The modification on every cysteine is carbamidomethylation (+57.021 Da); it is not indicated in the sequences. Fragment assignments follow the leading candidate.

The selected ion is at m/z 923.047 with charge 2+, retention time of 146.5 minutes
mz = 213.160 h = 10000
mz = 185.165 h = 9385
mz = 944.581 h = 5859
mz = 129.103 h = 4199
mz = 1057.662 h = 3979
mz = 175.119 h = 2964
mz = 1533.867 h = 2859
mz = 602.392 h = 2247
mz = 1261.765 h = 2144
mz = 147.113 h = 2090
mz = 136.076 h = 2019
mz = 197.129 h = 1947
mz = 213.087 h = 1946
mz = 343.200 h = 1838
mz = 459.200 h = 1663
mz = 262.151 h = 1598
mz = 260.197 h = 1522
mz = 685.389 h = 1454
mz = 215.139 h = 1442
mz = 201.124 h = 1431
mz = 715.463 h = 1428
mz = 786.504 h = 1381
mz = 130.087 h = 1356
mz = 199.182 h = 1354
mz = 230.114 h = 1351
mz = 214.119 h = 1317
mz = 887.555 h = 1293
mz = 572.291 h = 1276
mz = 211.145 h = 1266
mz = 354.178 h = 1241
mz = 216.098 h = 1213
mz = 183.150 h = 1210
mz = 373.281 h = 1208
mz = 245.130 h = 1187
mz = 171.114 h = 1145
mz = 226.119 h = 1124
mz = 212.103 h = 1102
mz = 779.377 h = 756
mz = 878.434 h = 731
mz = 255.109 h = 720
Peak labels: [(129.103, "y1-H2O+"), (130.087, "y1-NH3+"), (147.113, "y1+"), (171.114, "internal IG"), (185.165, "a2+"), (197.129, "internal LT-H2O"), (212.103, "internal TQ-H2O"), (213.160, "b2+"), (214.119, "internal VGG"), (215.139, "internal LT"), (216.098, "internal GGT"), (230.114, "internal TQ"), (260.197, "y2+"), (343.200, "internal LTQ"), (373.281, "y3+"), (602.392, "y5+"), (715.463, "y6+"), (786.504, "y7+"), (887.555, "y8+"), (944.581, "y9+"), (1057.662, "y10+"), (1261.765, "y12+"), (1533.867, "y16+")]
Rank 1: VLVGGGTGFIGTALTQLLK
Confidence in the match: 0.99
PTMs: none; Chemical formula: C85H145N21O24; Cleavages seen: 12 of 18; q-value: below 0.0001; Species: Felis catus; Stretches of unproven order: V1-L2, G4-T7, G8-F9, T15-Q16

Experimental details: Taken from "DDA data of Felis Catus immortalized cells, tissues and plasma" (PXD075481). The sample was prepared from Felis catus. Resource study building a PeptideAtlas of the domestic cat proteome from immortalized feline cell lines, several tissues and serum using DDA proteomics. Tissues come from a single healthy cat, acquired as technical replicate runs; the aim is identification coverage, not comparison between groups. Sample details: material: brain tissue; health: healthy. Digestion protease: trypsin. For these measurements the instrument was Q Exactive HF and fragmentation was done by HCD.